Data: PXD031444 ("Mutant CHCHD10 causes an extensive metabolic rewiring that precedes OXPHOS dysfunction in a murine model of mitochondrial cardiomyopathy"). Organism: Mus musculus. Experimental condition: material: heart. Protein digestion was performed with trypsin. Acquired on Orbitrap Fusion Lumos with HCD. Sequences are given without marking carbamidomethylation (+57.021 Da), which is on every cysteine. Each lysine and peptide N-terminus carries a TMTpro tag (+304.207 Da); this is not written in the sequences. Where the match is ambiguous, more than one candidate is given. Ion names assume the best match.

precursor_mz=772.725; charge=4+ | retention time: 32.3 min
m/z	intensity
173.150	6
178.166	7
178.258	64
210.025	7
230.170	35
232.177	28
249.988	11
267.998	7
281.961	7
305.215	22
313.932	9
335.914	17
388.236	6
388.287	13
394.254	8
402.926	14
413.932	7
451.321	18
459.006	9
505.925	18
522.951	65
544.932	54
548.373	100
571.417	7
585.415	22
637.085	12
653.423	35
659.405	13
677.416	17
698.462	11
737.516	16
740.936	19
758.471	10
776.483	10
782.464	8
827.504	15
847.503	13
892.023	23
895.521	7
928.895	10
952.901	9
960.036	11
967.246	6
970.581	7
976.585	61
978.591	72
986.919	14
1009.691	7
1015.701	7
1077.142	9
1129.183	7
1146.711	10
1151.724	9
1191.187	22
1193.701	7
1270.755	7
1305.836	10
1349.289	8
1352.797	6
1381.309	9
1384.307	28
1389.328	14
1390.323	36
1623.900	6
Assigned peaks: 451.321 is y1 | 548.373 is y2 | 677.416 is y3 | 776.483 is y4 | 1305.836 is y6 | 653.423 is y6^2 | 782.464 is y8^2 | 960.036 is y11^2 | 737.516 is b1 | 585.415 is b2^2 | 698.462 is b4^2 | 827.504 is b6^2 | 892.023 is b7^2 | 1270.755 is b11^2 | 847.503 is b11^3 | 659.405 is y3-18 | 758.471 is y4-18 | 305.215 is intact tag
Peptide matches:
  KKPEEEEPKVEPK (prob. 99%)
Elemental formula: C109[13C]35H240N22[15N]10O39 | Monoisotopic mass: 3086.8658 Da | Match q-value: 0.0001 | Protein: Titin (Ttn, A2ASS6) | Precursor neutral mass: 3086.871 Da